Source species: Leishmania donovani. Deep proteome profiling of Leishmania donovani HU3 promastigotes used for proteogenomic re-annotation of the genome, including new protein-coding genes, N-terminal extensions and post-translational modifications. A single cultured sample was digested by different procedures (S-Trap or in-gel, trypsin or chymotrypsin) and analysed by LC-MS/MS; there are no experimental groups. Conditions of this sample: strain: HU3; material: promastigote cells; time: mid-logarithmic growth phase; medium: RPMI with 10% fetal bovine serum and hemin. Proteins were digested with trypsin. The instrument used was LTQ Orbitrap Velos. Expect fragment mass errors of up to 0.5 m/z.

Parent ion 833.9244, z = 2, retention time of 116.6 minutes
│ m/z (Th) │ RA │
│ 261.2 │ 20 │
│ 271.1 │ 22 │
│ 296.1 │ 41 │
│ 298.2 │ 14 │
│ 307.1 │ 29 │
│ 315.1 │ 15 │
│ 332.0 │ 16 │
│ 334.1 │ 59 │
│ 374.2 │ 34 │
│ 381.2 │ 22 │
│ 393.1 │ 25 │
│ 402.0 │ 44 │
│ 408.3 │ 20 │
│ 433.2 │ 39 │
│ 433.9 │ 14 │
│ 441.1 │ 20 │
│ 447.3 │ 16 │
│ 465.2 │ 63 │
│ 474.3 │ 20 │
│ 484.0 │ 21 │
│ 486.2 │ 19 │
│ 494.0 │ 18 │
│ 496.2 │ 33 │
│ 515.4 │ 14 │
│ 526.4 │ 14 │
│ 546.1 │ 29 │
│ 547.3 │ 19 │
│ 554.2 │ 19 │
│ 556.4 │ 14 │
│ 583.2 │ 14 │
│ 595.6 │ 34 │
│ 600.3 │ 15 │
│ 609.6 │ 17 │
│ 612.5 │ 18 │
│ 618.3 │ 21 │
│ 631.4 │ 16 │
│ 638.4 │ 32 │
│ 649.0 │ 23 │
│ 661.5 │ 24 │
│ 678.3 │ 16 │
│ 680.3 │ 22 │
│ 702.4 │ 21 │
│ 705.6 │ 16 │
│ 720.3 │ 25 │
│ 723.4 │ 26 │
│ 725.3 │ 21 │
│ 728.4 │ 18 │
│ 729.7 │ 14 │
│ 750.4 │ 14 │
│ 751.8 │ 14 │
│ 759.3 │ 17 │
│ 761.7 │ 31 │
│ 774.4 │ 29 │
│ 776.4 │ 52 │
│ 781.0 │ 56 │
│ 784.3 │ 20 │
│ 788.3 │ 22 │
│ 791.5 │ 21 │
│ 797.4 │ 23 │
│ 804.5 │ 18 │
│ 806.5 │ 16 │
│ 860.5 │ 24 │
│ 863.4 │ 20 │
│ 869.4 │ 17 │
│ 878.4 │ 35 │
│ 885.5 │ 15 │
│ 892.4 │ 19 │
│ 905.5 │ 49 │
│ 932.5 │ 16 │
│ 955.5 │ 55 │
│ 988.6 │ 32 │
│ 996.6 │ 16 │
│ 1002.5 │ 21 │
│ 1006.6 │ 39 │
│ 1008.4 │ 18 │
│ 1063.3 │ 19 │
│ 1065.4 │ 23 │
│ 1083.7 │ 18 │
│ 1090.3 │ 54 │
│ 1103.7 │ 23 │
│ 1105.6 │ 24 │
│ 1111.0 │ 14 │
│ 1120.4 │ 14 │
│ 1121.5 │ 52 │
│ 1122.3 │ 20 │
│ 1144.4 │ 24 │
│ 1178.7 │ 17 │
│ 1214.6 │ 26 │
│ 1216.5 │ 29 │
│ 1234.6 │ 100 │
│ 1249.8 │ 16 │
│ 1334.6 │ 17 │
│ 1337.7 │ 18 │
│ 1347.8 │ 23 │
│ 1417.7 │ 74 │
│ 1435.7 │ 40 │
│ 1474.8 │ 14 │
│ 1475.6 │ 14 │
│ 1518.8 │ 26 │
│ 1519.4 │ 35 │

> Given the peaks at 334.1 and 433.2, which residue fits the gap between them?
That is a gap of 99.1, so it matches valine (V) (residue mass 99.1).

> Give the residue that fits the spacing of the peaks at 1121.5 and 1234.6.
The gap amounts to 113.1; the matching residue is leucine or isoleucine (L/I) at residue mass 113.1.

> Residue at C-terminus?
Residue: arginine (R).

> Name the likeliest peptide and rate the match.
SFVVIDTETNETVGR
Confidence: 99%

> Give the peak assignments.
776.4: y7, 905.5: y8, 1006.6: y9, 1121.5: y10, 1234.6: y11, 334.1: b3, 433.2: b4, 1435.7: b13, 759.3: y7-NH3, 1216.5: y11-H2O, 1417.7: b13-H2O, 1122.3: y10 13C

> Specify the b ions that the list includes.
b3, b4 and b13.

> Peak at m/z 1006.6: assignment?
m/z: 1006.6 | Ion: y9 | Description: the last 9 residues (TETNETVGR), charge 1+